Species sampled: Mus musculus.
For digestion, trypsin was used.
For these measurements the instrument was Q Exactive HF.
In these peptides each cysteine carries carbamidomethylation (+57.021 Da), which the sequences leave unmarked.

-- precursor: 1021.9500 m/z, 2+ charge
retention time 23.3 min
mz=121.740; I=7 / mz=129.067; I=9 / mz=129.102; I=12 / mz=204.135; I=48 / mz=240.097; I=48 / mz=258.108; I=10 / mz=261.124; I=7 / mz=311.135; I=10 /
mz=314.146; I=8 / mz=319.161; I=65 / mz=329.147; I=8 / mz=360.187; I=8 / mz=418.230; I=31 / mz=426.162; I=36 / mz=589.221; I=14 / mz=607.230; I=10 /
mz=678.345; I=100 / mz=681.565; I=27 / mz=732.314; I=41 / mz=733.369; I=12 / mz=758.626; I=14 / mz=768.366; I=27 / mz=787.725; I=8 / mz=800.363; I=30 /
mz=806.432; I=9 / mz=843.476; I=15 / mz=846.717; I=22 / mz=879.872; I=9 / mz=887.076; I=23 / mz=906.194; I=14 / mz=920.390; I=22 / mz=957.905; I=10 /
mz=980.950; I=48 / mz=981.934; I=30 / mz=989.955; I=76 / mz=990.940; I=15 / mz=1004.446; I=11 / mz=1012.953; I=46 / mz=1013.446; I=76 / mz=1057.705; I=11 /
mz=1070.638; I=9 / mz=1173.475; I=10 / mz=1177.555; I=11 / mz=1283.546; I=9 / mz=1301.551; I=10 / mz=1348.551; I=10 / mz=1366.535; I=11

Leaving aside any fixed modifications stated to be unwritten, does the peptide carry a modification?
Yes. Modification(s): oxidation on M10.

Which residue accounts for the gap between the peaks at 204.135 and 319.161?
The gap comes to 115.026. The residue that fits is aspartate (D), residue mass 115.027.

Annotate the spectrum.
129.102 → y(1)-H2O
204.135 → y(2)
240.097 → b(2)-H2O
258.108 → b(2)
261.124 → PY internal
311.135 → b(3)-H2O
319.161 → y(3)
329.147 → b(3)
418.230 → y(4)
426.162 → b(4)-H2O
589.221 → b(5)-H2O
607.230 → b(5)
678.345 → y(6)
768.366 → y(13)-CH4SO++
800.363 → y(13)++
806.432 → y(7)
920.390 → b(15)++
989.955 → p-CH4SO++
1012.953 → p-H2O++
1013.446 → p-NH3++
1177.555 → y(10)
1301.551 → b(11)-CH4SO
1348.551 → b(11)-NH3

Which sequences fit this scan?
#1 EQADYCVSHM[Oxidation]KPYVDGK	99%

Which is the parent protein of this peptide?
Spectrin alpha chain, non-erythrocytic 1 (Sptan1, P16546), residues 2436 to 2452.

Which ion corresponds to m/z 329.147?
The ion observed at m/z 329.147 is b(3). It represents the first 3 residues (EQA), charge 1+.

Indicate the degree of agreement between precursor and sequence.
Calculation gives m/z 1021.9510, hence an error of -0.9 ppm.